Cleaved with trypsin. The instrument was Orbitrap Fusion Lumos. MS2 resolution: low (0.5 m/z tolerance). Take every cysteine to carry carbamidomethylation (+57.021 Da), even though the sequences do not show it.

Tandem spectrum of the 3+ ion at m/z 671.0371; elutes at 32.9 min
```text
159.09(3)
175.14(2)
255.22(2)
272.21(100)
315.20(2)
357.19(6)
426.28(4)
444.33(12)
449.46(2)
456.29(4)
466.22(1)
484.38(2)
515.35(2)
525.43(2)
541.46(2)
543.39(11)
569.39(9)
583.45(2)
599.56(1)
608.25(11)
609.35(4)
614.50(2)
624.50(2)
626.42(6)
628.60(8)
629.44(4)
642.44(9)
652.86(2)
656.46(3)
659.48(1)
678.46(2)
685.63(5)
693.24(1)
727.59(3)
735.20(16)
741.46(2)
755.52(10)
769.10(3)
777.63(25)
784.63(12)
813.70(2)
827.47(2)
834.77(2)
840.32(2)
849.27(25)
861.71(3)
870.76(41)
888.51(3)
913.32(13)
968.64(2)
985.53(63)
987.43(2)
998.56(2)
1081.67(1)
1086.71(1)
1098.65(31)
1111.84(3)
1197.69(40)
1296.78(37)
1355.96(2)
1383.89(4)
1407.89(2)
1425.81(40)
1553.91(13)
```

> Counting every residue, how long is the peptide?
Peptide length = 18 residues.

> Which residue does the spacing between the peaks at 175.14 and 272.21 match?
The two peaks differ by 97.07; this matches proline (P), residue mass 97.05.

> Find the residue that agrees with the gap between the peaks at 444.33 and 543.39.
The residue matching the gap of 99.06 is valine (V), residue mass 99.07.

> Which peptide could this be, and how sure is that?
  SVKEVVLPFDRLPGSDPR (prob. 99%)

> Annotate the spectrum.
272.21: y2, 870.76: b16++, 849.27: y15++, 735.20: y13++, 913.32: y16++, 784.63: y14++, 444.33: b4, 543.39: b5, 755.52: b7, 642.44: b6, 628.60: y11++ or y6, 685.63: y12++, 456.29: y4-H2O, 1383.89: b12, 426.28: b4-H2O, 159.09: a2, 861.71: b16-H2O++, 727.59: a7, 741.46: y7, 175.14: y1, 315.20: b3, 515.35: a5

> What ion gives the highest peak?
m/z 272.21 corresponds to y2, i.e. the last 2 residues (PR), charge 1+.

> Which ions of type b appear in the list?
b3, b4, b5, b6, b7, b12 and b16.